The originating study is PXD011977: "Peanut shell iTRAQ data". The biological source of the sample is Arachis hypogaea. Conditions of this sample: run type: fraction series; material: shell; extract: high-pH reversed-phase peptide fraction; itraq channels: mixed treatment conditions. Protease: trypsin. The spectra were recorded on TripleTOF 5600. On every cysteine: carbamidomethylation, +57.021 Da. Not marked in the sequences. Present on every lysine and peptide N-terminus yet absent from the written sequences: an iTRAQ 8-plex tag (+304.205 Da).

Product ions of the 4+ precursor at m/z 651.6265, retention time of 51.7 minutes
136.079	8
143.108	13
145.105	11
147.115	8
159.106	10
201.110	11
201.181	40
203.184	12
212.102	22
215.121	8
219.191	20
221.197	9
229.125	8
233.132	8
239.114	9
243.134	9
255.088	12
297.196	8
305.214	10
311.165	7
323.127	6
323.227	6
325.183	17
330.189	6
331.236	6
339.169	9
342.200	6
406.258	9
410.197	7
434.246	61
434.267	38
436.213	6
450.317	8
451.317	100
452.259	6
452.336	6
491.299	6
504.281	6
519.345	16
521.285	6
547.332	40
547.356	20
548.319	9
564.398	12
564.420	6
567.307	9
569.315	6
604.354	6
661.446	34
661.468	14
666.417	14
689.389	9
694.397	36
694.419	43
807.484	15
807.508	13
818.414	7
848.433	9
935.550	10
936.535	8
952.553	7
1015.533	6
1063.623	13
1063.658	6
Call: EIFLQQPNLLELEAPIK
Reliability: 0.99
Elemental formula: C107[13C]14H199N27[15N]2O33
Monoisotopic mass: 2602.5195 Da
Cleavages seen: 9 of 16
Precursor neutral mass: 2602.477 Da
Stretches of unproven order: P7-A14
Ion assignments: {"325.183": "int. PNL", "331.236": "y3^2", "406.258": "a1", "434.246": "b1", "451.317": "y1", "519.345": "a2", "547.332": "b2", "564.398": "y2", "567.307": "int. PNLLE", "661.446": "y3", "666.417": "a3", "694.397": "b3", "807.484": "b4", "935.550": "b5", "1063.623": "b6"}